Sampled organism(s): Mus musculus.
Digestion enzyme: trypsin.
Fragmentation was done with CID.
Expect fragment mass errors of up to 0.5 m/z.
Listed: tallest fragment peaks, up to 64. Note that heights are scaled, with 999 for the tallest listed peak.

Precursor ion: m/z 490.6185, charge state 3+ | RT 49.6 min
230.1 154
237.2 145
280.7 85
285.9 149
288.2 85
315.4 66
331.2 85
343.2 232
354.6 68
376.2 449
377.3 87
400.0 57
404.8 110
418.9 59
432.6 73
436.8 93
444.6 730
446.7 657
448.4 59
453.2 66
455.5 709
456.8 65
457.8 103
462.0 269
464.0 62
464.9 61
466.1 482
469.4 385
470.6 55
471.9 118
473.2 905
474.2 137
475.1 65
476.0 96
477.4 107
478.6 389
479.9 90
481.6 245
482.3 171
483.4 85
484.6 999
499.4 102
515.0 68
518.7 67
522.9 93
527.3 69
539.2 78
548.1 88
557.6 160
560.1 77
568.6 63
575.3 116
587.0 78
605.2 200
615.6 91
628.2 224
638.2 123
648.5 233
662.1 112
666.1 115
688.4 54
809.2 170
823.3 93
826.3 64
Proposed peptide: [+229.1629]-TPAYFTSPK[+229.1629] (99%)
Modified residues: a TMT 6/10/11-plex tag on the N-terminus and a TMT 6/10/11-plex tag on K9
Calculated monoisotopic mass: 1468.8332 Da
Precursor mass error: +0.3 ppm
Share of listed intensity explained: 41%
Backbone bonds with an ion: 5 of 8
Protein's organism: Mus musculus
Observed mass: 1468.834 Da
Residues whose order the peaks leave open: T1-Y4
What each peak is: [(237.2, "y2++"), (280.7, "y3++"), (331.2, "y4++ or b1"), (376.2, "y1"), (377.3, "y1 isotope"), (404.8, "y5++"), (446.7, "b6-H2O++"), (455.5, "b6++"), (473.2, "y2"), (474.2, "y2 isotope"), (484.6, "prec-H2O+++"), (499.4, "b7++ or b3"), (560.1, "y3"), (662.1, "b4"), (809.2, "b5")]